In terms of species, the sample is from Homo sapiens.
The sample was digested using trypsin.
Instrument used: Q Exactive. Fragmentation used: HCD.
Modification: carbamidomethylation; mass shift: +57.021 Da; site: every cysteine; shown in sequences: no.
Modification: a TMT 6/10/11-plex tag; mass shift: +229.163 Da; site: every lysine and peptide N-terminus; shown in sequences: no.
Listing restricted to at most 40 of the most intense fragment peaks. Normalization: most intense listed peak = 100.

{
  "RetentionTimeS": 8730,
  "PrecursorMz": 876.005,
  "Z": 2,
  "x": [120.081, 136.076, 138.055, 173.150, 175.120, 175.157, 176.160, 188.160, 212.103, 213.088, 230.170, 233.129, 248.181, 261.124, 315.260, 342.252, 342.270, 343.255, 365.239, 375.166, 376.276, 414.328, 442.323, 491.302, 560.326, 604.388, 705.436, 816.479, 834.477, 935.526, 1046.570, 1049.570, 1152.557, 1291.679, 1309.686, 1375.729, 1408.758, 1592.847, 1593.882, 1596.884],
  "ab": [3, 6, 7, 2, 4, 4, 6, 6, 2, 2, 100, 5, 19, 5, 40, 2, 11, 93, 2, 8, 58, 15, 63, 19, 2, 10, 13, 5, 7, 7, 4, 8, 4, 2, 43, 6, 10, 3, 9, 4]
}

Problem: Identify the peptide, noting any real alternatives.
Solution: IVPYNTETLDK
Probability: 0.99

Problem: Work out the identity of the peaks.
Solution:
| m/z | ion |
|---|---|
| 376.276 | y1 |
| 491.302 | y2 |
| 604.388 | y3 |
| 705.436 | y4 |
| 834.477 | y5 |
| 935.526 | y6 |
| 1049.570 | y7 |
| 1309.686 | y9 |
| 1408.758 | y10 |
| 343.255 | b1 |
| 442.323 | b2 |
| 816.479 | b5 |
| 1046.570 | b7 |
| 1375.729 | b10 |
| 1291.679 | y9-H2O |
| 315.260 | a1 |
| 414.328 | a2 |
| 233.129 | int. PY-CO |
| 261.124 | int. PY |
| 375.166 | int. PYN |
| 136.076 | imm(Y) |
| 230.170 | tag ion |

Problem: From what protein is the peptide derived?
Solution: Phosphoinositide 3-kinase adapter protein 1 (PIK3AP1, Q6ZUJ8), residues 289 to 299.

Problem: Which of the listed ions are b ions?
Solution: b1, b2, b5, b7 and b10.

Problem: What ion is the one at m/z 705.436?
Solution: Peak m/z 705.436 -> y4: the last 4 residues (TLDK), charge 1+.

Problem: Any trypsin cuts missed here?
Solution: Missed cleavages: none.